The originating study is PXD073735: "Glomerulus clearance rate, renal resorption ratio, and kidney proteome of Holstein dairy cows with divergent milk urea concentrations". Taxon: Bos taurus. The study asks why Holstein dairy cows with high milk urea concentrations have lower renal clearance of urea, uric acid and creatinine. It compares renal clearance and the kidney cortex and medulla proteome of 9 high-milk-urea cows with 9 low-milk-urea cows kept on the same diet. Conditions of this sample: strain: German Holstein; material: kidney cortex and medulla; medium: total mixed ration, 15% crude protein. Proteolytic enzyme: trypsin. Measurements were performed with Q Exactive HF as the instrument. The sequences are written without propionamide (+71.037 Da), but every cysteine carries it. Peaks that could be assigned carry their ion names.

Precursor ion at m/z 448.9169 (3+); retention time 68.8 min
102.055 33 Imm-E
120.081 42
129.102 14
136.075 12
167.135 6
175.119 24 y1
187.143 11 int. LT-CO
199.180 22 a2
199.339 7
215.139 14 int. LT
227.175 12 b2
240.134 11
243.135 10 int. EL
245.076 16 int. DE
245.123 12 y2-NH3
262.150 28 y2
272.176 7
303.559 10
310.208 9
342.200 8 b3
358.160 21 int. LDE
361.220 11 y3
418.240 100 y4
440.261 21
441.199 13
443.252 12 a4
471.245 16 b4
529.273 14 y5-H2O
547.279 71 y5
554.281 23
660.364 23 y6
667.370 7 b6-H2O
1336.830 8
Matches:
1. LLDELTLEGVSR (confidence 99%)
Mods: none
Elemental formula: C58H101N15O21
Calculated mass: 1343.7296 Da
Bonds covered: 9 of 11
Species: Bos taurus
Precursor neutral mass: 1343.729 Da
Order not shown by the fragments: L5-T6